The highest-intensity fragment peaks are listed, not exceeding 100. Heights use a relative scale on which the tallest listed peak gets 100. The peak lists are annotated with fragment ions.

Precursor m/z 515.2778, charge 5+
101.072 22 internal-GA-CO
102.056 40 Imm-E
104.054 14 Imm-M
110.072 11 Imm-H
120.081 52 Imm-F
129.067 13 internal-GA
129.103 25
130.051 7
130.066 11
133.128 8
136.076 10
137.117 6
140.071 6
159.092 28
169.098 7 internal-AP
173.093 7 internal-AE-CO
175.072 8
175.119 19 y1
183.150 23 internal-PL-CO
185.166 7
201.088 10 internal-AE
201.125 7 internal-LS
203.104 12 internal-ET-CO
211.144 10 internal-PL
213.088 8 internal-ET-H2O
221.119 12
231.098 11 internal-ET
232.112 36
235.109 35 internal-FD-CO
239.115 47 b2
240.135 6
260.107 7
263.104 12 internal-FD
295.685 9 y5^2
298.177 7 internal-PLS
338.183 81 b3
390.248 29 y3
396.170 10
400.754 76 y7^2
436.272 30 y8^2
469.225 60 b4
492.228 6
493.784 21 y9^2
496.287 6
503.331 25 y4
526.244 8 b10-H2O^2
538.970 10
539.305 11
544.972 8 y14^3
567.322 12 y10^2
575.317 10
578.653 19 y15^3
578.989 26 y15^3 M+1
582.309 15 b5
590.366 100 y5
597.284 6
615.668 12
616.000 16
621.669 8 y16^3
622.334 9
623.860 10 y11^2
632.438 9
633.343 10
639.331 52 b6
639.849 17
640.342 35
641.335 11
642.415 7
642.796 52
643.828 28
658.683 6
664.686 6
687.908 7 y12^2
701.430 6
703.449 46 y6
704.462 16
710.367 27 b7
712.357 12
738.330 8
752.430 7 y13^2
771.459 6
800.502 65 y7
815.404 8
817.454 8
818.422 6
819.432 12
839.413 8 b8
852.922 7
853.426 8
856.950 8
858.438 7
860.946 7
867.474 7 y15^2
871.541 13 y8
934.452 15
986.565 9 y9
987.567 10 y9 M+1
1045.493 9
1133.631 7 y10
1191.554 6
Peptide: THVMLGAETEEKLFDAPLSISKR
ID confidence: 99%
Elemental formula: C113H186N30O36S; Mass error: +6.2 ppm; Backbone bonds with an ion: 20 of 22; Observed mass: 2571.353 Da; Stretches of unproven order: T1-H2, S21-K22

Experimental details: Sample origin: Homo sapiens. Conditions of this sample: extract: whole proteome; method: triplex SILAC (light/medium/heavy), basic reversed-phase fractionation, Q Exactive; silac mix: light DMSO, medium lenalidomide 1 uM, heavy lenalidomide 10 uM; fraction: 13. Enzymatic digestion was performed using trypsin. Note that fragmentation was by HCD.